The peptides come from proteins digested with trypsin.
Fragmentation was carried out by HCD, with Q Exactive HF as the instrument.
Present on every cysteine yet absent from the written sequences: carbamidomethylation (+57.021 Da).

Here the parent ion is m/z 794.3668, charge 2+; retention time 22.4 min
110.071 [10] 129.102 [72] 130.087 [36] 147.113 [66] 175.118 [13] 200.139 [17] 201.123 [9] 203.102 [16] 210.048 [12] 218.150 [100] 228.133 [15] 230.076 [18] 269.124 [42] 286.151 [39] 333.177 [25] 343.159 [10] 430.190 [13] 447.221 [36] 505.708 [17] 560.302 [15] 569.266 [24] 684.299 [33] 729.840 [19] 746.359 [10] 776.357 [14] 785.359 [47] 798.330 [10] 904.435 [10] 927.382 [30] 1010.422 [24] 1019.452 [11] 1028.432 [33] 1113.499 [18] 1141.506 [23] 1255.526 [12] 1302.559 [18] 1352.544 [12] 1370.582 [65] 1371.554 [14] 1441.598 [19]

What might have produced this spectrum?
ERPADDNETINDAK
Certainty: high, 99%

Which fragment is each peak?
{"y1-18": 129.102, "y1-17": 130.087, "y1": 147.113, "y2-18": 200.139, "y2-17": 201.123, "y2": 218.150, "internal IN": 228.133, "internal DN": 230.076, "b2-17": 269.124, "b2": 286.151, "y3": 333.177, "internal IND": 343.159, "y4-17": 430.190, "y4": 447.221, "b9-18^2+": 505.708, "y5": 560.302, "b5": 569.266, "b6": 684.299, "y13^2+": 729.840, "precursor-18^2+": 785.359, "b7": 798.330, "y8": 904.435, "b8": 927.382, "b9-18": 1010.422, "y9": 1019.452, "b9": 1028.432, "b10": 1141.506, "y12": 1302.559, "b12-18": 1352.544, "b12": 1370.582, "b13": 1441.598}

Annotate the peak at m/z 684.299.
The ion observed at m/z 684.299 is b6. It represents the first 6 residues (ERPADD), charge 1+.

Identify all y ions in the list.
y1, y2, y3, y4, y5, y8, y9, y12 and y13.

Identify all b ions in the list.
b2, b5, b6, b7, b8, b9, b10, b12 and b13.